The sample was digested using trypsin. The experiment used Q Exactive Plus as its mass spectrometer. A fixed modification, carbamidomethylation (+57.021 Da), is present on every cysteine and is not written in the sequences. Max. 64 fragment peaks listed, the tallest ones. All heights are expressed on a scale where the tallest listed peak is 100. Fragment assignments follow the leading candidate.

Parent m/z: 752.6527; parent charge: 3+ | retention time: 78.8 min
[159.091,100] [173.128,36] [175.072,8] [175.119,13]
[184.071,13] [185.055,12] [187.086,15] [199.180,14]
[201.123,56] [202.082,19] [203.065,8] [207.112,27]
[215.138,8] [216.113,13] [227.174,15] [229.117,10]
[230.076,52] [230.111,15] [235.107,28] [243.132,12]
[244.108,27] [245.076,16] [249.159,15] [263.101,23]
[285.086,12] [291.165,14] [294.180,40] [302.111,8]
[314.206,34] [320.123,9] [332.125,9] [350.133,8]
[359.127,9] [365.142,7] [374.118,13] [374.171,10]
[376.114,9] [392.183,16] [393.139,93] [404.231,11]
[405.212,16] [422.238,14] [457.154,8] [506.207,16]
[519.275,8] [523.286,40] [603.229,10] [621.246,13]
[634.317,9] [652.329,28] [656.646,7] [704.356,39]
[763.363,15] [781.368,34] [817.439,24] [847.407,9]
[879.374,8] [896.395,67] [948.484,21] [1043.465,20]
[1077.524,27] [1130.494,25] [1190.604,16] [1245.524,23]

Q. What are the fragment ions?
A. immonium W at 159.091 | int DS-CO at 175.072 | int DS-H2O at 185.055 | a2+ at 202.082 | int DS at 203.065 | int SF-CO at 207.112 | int GW-CO at 216.113 | int ID at 229.117 | b2+ at 230.076 | int TQ at 230.111 | int SF at 235.107 | int GW at 244.108 | int DE at 245.076 | int DF at 263.101 | y2+ at 294.180 | int WD at 302.111 | int DFG at 320.123 | int DSF-H2O at 332.125 | int DSF at 350.133 | a3+ at 365.142 | int DEE at 374.118 | b3-NH3+ at 376.114 | int DYI at 392.183 | b3+ at 393.139 | y3-H2O+ at 404.231 | y3-NH3+ at 405.212 | y3+ at 422.238 | y4+ at 523.286 | b5+ at 621.246 | y5-H2O+ at 634.317 | y5+ at 652.329 | y6-H2O+ at 763.363 | y6+ at 781.368 | y7-NH3+ at 879.374 | y7+ at 896.395 | y8+ at 1043.465 | y9+ at 1130.494 | y10+ at 1245.524

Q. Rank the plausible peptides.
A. NDYIDFGWDSFDEETQFK (near certain, 99%)
Likely interfering peptide: SLLLEMLGQDLSGK, 2+, precursor 752.41. Ions: b2+ at 201.123 | y3+ at 291.165 | b3+ at 314.206 | y5+ at 519.275 | y7+ at 704.356 | y8+ at 817.439 | y9+ at 948.484 | y10+ at 1077.524 | y11+ at 1190.604